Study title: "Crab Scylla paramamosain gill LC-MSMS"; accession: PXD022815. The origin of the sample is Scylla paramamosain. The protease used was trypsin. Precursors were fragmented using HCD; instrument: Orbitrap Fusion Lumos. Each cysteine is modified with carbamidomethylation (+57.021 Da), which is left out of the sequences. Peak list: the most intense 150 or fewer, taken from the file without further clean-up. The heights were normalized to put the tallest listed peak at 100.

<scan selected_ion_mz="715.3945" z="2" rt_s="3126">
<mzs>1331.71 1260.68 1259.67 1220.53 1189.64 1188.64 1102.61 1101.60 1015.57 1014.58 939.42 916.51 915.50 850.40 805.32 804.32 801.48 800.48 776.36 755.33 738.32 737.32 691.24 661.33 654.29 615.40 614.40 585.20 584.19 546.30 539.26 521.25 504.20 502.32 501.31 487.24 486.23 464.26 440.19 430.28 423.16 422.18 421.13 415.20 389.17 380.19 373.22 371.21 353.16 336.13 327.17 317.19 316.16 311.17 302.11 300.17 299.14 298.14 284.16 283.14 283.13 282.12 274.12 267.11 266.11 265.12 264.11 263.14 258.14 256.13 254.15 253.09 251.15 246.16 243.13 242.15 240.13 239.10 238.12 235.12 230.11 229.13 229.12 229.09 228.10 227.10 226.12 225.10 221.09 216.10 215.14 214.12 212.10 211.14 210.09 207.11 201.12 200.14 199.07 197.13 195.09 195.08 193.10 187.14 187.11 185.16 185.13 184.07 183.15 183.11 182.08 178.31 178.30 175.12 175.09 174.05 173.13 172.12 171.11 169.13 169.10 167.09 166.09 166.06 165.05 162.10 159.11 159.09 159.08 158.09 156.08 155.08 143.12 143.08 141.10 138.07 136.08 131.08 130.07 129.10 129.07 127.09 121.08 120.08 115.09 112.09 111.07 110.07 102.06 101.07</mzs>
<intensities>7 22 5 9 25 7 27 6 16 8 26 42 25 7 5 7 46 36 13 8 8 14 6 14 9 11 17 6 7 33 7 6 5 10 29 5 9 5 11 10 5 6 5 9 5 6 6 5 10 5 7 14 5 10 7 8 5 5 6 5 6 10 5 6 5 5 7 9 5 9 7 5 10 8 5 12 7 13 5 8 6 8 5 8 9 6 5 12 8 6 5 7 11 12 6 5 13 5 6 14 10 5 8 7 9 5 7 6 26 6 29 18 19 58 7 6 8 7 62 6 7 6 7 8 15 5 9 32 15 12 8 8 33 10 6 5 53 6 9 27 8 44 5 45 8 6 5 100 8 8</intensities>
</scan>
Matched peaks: 175.12 (y1); 246.16 (y2); 317.19 (y3); 430.28 (y4); 501.31 (y5); 614.40 (y6); 800.48 (y7); 915.50 (y8); 1014.58 (y9); 1101.60 (y10); 1188.64 (y11); 1259.67 (y12); 171.11 (b2); 242.15 (b3); 158.09 (y1-NH3); 229.13 (y2-NH3); 300.17 (y3-NH3); 311.17 (b4-H2O); 143.12 (a2); 212.10 (AAS-H2O internal); 230.11 (AAS internal); 371.21 (WLA internal); 389.17 (SSVD internal); 415.20 (DWL internal); 486.23 (DWLA internal); 112.09 (imm. R-NH3); 159.09 (imm. W); 172.12 (b2 iso1); 487.24 (DWLA internal iso1); 502.32 (y5 iso1); 615.40 (y6 iso1)
Best hit: VAASSVDWLAIAAR (confidence 0.99)
Molecular formula: C64H104N18O19
Monoisotopic mass: 1428.7725 Da
Error: +1.4 ppm
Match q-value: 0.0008
Protein match: ATP synthase subunit d, mitochondrial (O3P69_016705, A0AAW0SXV8)
Neutral mass: 1428.774 Da